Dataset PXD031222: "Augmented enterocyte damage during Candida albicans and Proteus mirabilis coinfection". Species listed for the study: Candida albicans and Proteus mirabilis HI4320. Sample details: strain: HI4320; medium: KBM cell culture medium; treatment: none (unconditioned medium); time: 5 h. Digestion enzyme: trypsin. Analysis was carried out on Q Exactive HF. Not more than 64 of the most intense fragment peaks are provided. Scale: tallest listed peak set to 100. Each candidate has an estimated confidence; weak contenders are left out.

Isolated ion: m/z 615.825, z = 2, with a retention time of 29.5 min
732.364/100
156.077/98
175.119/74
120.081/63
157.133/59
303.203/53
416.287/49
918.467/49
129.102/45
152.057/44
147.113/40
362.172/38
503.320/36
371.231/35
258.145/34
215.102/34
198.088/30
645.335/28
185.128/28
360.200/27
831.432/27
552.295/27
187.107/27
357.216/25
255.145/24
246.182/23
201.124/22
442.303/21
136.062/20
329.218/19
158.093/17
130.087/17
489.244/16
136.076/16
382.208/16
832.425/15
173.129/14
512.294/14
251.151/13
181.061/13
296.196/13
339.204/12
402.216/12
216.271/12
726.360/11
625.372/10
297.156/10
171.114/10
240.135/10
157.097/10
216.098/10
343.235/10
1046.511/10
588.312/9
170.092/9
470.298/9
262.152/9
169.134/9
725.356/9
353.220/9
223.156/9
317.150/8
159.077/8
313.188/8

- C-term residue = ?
  Arginine, symbol R.

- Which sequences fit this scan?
  - ALQSVSGVENAR (prob. 99%)

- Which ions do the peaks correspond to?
  a2 = 157.133; y1-NH3 = 158.093; y1 = 175.119; b2 = 185.128; b3 = 313.188; y3 = 360.200; b4-H2O = 382.208; y4 = 489.244; y5 = 588.312; y6 = 645.335; y7 = 732.364; y8 = 831.432; y9 = 918.467; y10 = 1046.511

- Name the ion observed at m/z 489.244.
  mz=489.244; ion=y4; description=the last 4 residues (ENAR), charge 1+

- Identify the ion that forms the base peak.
  The signal at m/z 732.364 is annotated y7: the last 7 residues (SGVENAR), charge 1+.

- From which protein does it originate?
  Copper-exporting P-type ATPase (copA, B4F1P1, Proteus mirabilis), residues 270 to 281.